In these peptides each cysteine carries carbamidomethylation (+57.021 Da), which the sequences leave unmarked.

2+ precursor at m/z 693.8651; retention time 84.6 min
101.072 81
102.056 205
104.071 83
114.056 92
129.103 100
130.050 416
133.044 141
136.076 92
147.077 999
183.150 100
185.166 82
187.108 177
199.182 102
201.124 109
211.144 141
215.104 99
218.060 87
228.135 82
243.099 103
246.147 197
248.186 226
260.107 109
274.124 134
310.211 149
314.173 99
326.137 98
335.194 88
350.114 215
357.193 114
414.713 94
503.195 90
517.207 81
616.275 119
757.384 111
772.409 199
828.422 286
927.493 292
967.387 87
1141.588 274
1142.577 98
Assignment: KATNDNLAVVDVQ (90%)
Molecular formula: C58H99N17O22
Precursor error: +0.4 ppm
Explained intensity: 50%
Bond coverage: 5 of 12
From protein: Peroxisomal membrane protein 11C (AXG93_411s1280, A0A176VH76)
Location: 162-174
Observed mass: 1385.716 Da
Matched peaks: 101.072 [imm. Q], 130.050 [y1-NH3+], 147.077 [y1+], 187.108 [int(VD-CO)], 215.104 [int(VD)], 228.135 [y2-H2O+], 246.147 [y2+], 314.173 [int(VVD)], 414.713 [b8++], 757.384 [b7+], 828.422 [b8+], 927.493 [b9+], 1141.588 [b11+]

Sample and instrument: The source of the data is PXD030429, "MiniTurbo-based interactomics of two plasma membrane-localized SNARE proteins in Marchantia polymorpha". The sample was taken from Marchantia polymorpha. The sample was digested using trypsin. Mass spectrometer: Q Exactive. Fragmentation method: HCD.